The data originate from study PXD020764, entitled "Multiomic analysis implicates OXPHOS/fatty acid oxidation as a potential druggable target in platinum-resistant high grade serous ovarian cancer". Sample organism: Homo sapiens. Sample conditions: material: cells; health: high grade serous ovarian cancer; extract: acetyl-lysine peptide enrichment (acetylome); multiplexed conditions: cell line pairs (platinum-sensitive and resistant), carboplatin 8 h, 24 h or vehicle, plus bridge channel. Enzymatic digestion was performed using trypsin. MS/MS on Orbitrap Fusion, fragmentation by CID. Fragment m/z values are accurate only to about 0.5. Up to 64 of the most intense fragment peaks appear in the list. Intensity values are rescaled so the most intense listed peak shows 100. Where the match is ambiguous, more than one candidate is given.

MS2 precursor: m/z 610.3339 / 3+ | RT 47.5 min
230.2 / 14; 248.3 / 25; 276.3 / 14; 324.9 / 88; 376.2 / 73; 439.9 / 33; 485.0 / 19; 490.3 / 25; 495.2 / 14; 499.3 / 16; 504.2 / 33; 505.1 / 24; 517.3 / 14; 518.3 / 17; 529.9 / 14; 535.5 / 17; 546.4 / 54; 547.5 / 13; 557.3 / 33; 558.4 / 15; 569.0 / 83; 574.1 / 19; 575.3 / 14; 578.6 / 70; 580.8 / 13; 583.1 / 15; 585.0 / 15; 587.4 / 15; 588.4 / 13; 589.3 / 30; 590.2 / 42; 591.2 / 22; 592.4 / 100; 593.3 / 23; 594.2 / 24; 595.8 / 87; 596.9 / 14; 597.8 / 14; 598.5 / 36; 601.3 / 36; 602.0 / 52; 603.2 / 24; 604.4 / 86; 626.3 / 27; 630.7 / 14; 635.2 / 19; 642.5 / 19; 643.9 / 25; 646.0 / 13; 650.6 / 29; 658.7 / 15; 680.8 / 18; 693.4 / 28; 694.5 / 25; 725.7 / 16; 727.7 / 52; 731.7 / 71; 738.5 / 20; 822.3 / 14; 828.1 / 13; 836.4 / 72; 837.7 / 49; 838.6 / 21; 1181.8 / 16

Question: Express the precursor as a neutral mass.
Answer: Neutral mass = 3 × (m/z − 1.00728) = 1827.980 Da.

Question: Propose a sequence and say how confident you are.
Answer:
* (+229.16)-RFDTEEEFK(+42.01)K(+229.16) [0.95]

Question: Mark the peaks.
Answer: 324.9 -> b_3²⁺; 376.2 -> y_1; 439.9 -> b_5²⁺; 495.2 -> b_6-H2O²⁺; 504.2 -> b_6²⁺; 546.4 -> y_2; 547.5 -> y_2 M+1; 569.0 -> b_7²⁺; 604.4 -> precursor-H2O³⁺; 642.5 -> b_8²⁺; 693.4 -> y_3; 727.7 -> b_9²⁺; 822.3 -> y_4

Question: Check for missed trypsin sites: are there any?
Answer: 1 left uncut: after R1.

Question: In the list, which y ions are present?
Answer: y1, y2, y3 and y4.

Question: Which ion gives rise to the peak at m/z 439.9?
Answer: Assignment for m/z 439.9: b_5²⁺, i.e. the first 5 residues (RFDTE), charge 2+.